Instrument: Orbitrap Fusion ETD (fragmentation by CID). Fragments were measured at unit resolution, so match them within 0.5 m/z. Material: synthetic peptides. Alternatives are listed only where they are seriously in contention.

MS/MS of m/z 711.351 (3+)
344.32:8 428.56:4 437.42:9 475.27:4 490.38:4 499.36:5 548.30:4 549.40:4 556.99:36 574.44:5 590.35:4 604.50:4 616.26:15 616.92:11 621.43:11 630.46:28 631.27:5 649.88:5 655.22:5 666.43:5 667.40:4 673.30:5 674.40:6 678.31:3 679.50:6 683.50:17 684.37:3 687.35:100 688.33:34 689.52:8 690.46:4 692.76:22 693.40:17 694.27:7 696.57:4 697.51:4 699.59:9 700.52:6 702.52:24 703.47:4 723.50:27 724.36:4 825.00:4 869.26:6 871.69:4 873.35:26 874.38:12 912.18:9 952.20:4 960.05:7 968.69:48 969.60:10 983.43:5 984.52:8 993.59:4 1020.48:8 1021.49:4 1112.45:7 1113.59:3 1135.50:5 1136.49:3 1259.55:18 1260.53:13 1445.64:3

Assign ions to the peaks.
y6	687.35
y16^2	968.69
b10^2	556.99
y6 isotope	688.33
b11^2	630.46
b12^2	723.50
y7	873.35
b11	1259.55
b11 isotope	1260.53
y7 isotope	874.38
b11-H2O^2 or b6	621.43
y15^2	912.18
y7^2	437.42
b17-H2O^2	984.52
y8	1020.48
y6^2	344.32
b10	1112.45
y9	1135.50
b9^2	499.36
y13^2	825.00
y4	475.27
b17^2	993.59
y8 isotope	1021.49
y5	590.35
y9 isotope	1136.49
b12	1445.64
b10 isotope	1113.59

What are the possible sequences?
PVISSHFTQDFWPDQSIK, near certain

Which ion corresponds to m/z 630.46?
The annotation at m/z 630.46 is b11^2, which stands for the first 11 residues (PVISSHFTQDF), charge 2+.

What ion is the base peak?
The identity of the m/z 687.35 peak is y6: the last 6 residues (PDQSIK), charge 1+.